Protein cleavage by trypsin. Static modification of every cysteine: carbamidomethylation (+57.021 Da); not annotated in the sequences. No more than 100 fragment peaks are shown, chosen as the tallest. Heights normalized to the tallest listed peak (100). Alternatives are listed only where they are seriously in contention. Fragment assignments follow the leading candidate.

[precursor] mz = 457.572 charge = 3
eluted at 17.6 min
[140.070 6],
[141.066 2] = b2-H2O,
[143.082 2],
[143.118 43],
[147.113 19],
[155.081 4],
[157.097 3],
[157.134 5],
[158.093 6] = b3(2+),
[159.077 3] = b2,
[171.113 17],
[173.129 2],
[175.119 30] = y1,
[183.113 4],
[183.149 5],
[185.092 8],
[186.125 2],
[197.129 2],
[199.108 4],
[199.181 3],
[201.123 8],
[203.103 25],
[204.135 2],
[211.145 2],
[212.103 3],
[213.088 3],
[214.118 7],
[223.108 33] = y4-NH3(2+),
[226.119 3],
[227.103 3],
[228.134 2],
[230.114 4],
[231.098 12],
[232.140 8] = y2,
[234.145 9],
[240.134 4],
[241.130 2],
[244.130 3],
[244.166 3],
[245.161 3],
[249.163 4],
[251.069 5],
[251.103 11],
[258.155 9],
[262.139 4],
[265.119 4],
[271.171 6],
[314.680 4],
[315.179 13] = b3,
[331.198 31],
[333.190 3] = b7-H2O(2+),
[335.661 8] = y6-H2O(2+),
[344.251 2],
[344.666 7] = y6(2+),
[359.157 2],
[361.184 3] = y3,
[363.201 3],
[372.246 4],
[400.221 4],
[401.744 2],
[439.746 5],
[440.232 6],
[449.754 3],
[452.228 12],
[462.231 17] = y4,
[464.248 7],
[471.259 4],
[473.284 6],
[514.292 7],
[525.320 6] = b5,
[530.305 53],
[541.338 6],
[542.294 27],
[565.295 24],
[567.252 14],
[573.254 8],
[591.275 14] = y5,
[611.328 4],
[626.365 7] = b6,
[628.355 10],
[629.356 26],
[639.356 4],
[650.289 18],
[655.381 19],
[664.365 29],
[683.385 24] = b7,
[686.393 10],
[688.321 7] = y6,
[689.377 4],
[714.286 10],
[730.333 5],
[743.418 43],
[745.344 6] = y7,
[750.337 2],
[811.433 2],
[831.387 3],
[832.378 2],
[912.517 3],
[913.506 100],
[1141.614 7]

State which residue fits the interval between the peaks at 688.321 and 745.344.
The spacing comes out at 57.023. That corresponds to glycine (G), residue mass 57.021.

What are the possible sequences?
SARPLTGPETEGR
Confidence: 99%

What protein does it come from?
Rho guanine nucleotide exchange factor 17 (ARHGEF17, Q96PE2), residues 184 to 196.

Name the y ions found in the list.
y1, y2, y3, y4, y5, y6 and y7.